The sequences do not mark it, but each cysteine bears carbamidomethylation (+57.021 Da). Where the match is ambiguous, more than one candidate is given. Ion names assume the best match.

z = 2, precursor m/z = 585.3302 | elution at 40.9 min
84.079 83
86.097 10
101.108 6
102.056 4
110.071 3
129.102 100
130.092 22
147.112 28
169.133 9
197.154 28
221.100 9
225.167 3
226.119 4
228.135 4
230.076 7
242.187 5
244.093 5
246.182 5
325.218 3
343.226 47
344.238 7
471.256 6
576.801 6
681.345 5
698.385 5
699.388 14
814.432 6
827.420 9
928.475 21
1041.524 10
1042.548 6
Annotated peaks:
| m/z | ion |
|---|---|
| 86.097 | imm L/I |
| 101.108 | a1 |
| 102.056 | imm E |
| 129.102 | y1-H2O |
| 147.112 | y1 |
| 242.187 | b2 |
| 246.182 | y2 |
| 471.256 | b4 |
| 698.385 | b6 |
| 814.432 | y7 |
| 827.420 | b7 |
| 928.475 | y8 |
Top hit: KINDLNEPVK
Estimated confidence: 0.99
PTMs: none | Intensity explained: 43% | Cleavages seen: 7 of 9 | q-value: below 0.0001 | From protein: RNA-binding protein KhpB (kphB, A0A0H2ZPS7) | Residues: 74-83 | Observed mass: 1168.646 Da | Residues the ladder does not order: K1-I2, L5-N6

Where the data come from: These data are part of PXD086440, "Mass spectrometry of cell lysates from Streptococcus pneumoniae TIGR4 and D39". Organisms in this study: Streptococcus pneumoniae TIGR4 and Streptococcus pneumoniae D39. Proteins were digested with trypsin. Instrument for these spectra: Q Exactive HF.